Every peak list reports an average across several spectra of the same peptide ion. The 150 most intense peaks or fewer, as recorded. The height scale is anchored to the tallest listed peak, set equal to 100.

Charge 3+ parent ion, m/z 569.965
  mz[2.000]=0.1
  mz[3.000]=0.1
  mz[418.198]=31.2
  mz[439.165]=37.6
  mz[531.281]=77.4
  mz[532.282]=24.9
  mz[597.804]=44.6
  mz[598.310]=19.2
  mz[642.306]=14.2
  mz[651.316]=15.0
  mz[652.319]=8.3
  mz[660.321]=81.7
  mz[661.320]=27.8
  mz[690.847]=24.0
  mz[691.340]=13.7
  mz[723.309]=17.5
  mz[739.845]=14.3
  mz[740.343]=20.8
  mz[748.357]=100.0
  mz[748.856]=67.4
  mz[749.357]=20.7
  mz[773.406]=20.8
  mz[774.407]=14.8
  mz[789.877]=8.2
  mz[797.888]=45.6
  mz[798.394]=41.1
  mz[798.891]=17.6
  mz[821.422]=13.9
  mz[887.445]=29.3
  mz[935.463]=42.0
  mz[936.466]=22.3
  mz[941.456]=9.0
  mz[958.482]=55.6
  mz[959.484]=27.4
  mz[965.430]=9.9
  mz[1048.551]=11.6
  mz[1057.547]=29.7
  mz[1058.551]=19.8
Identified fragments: 418.20 = y3 +QDR, 531.28 = y4 +I, 660.32 = y5 +E, 773.41 = y6 +L, 887.45 = y7 +N, 958.48 = y8 +A, 1057.55 = y9 +V, 597.80 = y10²⁺ +H, 690.85 = y11²⁺ +W, 748.36 = y12²⁺ +D, 797.89 = y13²⁺ +V, 651.32 = b5, 821.42 = b7 +VA, 935.46 = b8 +N, 1048.55 = b9 +L, 642.31 = y5-H2O, 941.46 = y8-NH3, 739.85 = y12-NH3²⁺, 439.17 = int DWH, 532.28 = y4 iso1, 598.31 = y10²⁺ iso1, 652.32 = b5 iso1, 661.32 = y5 iso1, 691.34 = y11²⁺ iso1, 740.34 = y12-NH3²⁺ iso1, 748.86 = y12²⁺ iso1, 749.36 = y12²⁺ iso2, 774.41 = y6 iso1, 798.39 = y13²⁺ iso1, 798.89 = y13²⁺ iso2, 936.47 = b8 iso1, 959.48 = y8 iso1, 1058.55 = y9 iso1
Suggested sequence: LVDWHVANLEIQDR (secure, 99%)
Modified residues: none
Formula: C76H118N22O23
Monoisotopic mass: 1706.8740 Da
Matched intensity: 97%
Backbone bonds with an ion: 11 of 13

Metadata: Sample species: Zea mays. Fragmentation: CID.